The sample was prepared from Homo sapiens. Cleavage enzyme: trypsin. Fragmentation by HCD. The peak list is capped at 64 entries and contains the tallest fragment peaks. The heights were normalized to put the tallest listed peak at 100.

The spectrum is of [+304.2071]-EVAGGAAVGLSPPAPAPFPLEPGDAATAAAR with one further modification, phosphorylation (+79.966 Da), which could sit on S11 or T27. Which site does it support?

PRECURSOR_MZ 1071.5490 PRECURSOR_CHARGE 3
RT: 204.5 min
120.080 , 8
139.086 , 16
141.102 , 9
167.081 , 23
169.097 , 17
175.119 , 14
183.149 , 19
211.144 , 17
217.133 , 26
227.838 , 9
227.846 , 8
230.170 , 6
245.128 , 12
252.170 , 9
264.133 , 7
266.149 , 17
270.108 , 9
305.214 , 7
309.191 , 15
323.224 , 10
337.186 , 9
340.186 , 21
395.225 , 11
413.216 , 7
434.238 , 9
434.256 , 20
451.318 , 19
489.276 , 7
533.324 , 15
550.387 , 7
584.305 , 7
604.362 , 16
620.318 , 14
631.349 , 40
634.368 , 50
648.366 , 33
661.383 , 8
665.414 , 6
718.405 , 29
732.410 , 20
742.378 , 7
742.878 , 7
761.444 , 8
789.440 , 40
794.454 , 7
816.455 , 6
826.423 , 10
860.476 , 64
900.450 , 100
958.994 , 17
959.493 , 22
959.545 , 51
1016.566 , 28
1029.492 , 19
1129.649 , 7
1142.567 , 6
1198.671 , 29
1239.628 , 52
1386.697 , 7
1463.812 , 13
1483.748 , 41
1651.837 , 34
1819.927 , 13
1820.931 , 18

The modified residue is S11: [+304.2071]-EVAGGAAVGLS[+79.9663]PPAPAPFPLEPGDAATAAAR. What is seen for y7 at 631.349, y10 at 900.450 and y15 at 1483.748 fits S11 and does not fit T27.

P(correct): 99%
Peak labels: 175.119 y1 +R | 489.276 y5 | 631.349 y7 +AA | 900.450 y10 +PGD | 1029.492 y11 +E | 1142.567 y12 +L | 1239.628 y13 +P | 620.318 y13(2+) | 1386.697 y14 +F | 1483.748 y15 +P | 742.378 y15(2+) | 1651.837 y17 +PA | 826.423 y17(2+) | 1819.927 y19 +PA | 958.994 y20(2+) +P | 434.256 b1 +[+304.2071]-E | 533.324 b2 +V | 604.362 b3 +A | 661.383 b4 +G | 718.405 b5 +G | 789.440 b6 +A | 860.476 b7 +A | 959.545 b8 +V | 1016.566 b9 +G | 1129.649 b10 +L | 1198.671 b11-98 | 1463.812 b14-98 | 761.444 a6 | 141.102 int PA-28 | 169.097 int PA | 183.149 int PL-28 | 211.144 int PL | 217.133 int PF-28 | 245.128 int PF | 266.149 int PPA | 270.108 int PGD | 337.186 int PAPA | 340.186 int PLE | 413.216 int PAPF | 434.238 int PPAPA | 584.305 int PFPLE | 120.080 immonium F | 305.214 tag ion | 742.878 y15(2+)+i | 959.493 y20(2+)+i | 1820.931 y19+i